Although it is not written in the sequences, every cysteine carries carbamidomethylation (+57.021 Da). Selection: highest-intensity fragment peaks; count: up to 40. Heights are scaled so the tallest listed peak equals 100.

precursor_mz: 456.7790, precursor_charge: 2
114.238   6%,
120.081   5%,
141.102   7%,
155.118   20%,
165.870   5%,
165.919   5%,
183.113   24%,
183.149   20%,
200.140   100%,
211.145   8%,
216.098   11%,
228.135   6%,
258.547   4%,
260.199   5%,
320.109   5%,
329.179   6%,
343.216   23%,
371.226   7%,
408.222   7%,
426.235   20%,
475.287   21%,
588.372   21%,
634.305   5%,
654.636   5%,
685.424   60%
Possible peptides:
1. NIPLSQLK - secure
Modified residues: none | Formula: C41H73N11O12 | Theoretical neutral mass: 911.5440 Da | Precursor mass error: -0.6 ppm | Explained intensity: 76% | Neutral mass: 911.543 Da | Residues whose order the peaks leave open: N1-I2, S5-Q6, L7-K8
Fragment annotation: int(IP-CO) 183.149 | a2 200.140 | int(IP) 211.145 | int(SQ) 216.098 | b2 228.135 | y2 260.199 | int(LSQ) 329.179 | y6 2+ 343.216 | y3-NH3 371.226 | int(PLSQ) 426.235 | y4 475.287 | y5 588.372 | y6 685.424

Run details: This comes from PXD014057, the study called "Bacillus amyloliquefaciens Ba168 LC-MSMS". Sample from Bacillus amyloliquefaciens. Shotgun proteomic profiling of the secreted proteins of the biocontrol strain Bacillus amyloliquefaciens Ba168 to identify antimicrobial proteins active against apple blue mold (Penicillium expansum). A single culture supernatant protein sample was analysed; no comparative groups. The sample: strain: Ba168 (CGMCC 6462); material: culture supernatant proteins; medium: inorganic nitrogen medium (glucose, ammonium sulfate); time: 72 h; extract: ammonium sulfate precipitate, tryptic digest. Protein digestion was performed with trypsin. Instrument for these spectra: Q Exactive.